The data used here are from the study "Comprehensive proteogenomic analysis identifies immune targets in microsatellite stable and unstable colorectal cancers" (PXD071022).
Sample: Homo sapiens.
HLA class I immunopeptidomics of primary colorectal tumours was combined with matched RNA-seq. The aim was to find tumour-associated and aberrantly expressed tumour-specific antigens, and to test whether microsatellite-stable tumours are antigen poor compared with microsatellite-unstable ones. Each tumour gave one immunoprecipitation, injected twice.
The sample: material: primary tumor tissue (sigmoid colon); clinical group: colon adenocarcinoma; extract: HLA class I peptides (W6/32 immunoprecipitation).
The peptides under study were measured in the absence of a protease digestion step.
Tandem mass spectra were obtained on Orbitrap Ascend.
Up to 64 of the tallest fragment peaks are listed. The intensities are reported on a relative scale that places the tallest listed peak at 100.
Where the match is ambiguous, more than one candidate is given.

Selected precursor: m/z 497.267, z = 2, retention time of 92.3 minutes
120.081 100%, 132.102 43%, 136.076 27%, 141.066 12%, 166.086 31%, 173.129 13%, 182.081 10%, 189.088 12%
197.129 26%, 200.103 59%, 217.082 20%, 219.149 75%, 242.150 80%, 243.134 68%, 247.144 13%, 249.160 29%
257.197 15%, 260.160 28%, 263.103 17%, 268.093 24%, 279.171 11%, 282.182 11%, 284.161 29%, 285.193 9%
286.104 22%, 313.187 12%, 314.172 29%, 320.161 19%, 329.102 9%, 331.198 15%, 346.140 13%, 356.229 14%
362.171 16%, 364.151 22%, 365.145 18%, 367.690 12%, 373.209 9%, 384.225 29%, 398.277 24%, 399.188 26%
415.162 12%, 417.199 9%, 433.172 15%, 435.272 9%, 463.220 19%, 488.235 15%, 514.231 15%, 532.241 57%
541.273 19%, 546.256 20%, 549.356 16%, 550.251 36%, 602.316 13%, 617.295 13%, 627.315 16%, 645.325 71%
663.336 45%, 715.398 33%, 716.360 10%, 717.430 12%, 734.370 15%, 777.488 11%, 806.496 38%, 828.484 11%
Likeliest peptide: VFDTSIAQL
Confidence: 99%
Modified residues: none | Chemical formula: C45H72N10O15 | Theoretical neutral mass: 992.5179 Da | Share of listed intensity explained: 57% | Bond coverage: 7 of 8 | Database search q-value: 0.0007 | Organism: Homo sapiens | Neutral mass: 992.519 Da | Stretches of unproven order: V1-F2
Matched peaks: 132.10 is y1, 260.16 is y2, 331.20 is y3, 247.14 is b2, 362.17 is b3, 463.22 is b4, 550.25 is b5, 663.34 is b6, 734.37 is b7, 242.15 is y2-H2O, 243.13 is y2-NH3, 313.19 is y3-H2O, 314.17 is y3-NH3, 532.24 is b5-H2O, 645.33 is b6-H2O, 716.36 is b7-H2O, 219.15 is a2, 189.09 is int. TS, 200.10 is int. AQ, 217.08 is int. DT, 263.10 is int. FD, 346.14 is int. FDT-H2O, 364.15 is int. FDT, 373.21 is int. TSIA, 417.20 is int. DTSI, 120.08 is immonium F